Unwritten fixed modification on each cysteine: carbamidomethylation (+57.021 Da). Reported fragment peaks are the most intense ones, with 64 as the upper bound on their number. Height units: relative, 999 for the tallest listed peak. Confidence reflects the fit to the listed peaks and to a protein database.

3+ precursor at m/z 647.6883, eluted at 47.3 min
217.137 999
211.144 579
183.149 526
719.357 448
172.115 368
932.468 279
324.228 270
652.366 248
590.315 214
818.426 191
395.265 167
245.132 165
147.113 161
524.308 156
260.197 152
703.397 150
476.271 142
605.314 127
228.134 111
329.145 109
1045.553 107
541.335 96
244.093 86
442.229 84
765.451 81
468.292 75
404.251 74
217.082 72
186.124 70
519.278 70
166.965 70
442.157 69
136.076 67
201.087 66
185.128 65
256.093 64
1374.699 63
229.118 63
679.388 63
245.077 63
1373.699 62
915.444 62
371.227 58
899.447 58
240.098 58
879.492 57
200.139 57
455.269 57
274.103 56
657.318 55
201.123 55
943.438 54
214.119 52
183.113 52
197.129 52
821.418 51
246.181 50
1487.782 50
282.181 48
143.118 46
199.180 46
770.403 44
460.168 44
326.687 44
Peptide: MIPIIAEQLNVNESEIK
Estimated confidence: 99%
Other contenders: none close
Monoisotopic mass: 1940.0289 Da; Observed mass: 1940.043 Da
Fragment ions: 147.11: y1, 217.14: a2, 245.13: b2, 260.20: y2, 324.23: internal-IPI, 329.15: internal-AEQ, 371.23: y3-H2O, 395.27: internal-PIIA, 442.23: internal-IAEQ, 455.27: b4, 460.17: internal-NESE, 476.27: y4, 524.31: internal-PIIAE, 605.31: y5, 652.37: internal-PIIAEQ, 719.36: y6, 818.43: y7, 915.44: y8-NH3, 932.47: y8, 1045.55: y9, 1373.70: y12, 1374.70: y12 iso1

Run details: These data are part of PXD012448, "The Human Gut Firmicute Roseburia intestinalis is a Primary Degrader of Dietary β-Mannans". The specimen is from Roseburia intestinalis L1-82. Conditions of this sample: strain: L1-82; genome: PRJNA30005; medium: YCFA with 0.5% acetylated galactoglucomannan; time: mid-exponential phase. The sample was digested using trypsin. Peptides were fragmented with HCD and the spectra were recorded on Q Exactive.